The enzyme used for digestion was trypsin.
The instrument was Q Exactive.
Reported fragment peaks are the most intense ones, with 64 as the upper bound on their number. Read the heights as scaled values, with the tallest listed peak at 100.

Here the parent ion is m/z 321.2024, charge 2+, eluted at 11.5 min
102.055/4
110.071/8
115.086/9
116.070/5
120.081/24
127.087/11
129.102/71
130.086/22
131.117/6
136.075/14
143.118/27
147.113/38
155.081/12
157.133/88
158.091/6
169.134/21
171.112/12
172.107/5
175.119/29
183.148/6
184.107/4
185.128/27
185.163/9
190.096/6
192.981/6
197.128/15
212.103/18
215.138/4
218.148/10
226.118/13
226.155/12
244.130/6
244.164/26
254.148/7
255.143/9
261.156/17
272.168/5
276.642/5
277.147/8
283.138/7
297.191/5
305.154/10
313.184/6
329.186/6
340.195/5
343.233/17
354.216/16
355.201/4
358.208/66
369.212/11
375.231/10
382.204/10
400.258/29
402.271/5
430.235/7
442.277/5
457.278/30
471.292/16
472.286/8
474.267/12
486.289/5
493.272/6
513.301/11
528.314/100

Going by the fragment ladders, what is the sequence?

The precursor sits at m/z 321.2024 with charge 2+, so the neutral mass is 640.390 Da.

The y ions, taken from the C-terminus, build up from water plus a proton (19.018):
y1 147.113: +128.095 = K
y3 343.233: +196.120 = a gap that fits P + V (order open)
y4 400.258: +57.025 = G
y5 471.292: +71.034 = A
y6 528.314: +57.022 = G
From: last y ion; to: whole peptide (MH+); difference: 113.08 = L/I

Putting the steps together: LGAG(196.120 Da)K. This is not a full sequence. L = Leu or Ile.

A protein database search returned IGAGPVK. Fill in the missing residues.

- PV: calculated 196.121, observed 196.120
Peptide mass: 640.391 Da (calculated).

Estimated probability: 98%
Matched peaks: y6+ 528.314, y1-H2O+ 129.102, y1+ 147.113, y4+ 400.258, a2+ 143.118, y1-NH3+ 130.086, y3+ 343.233, y5+ 471.292, int. AGP 226.118, b2+ 171.112, int. GAGP 283.138, int. GPV 254.148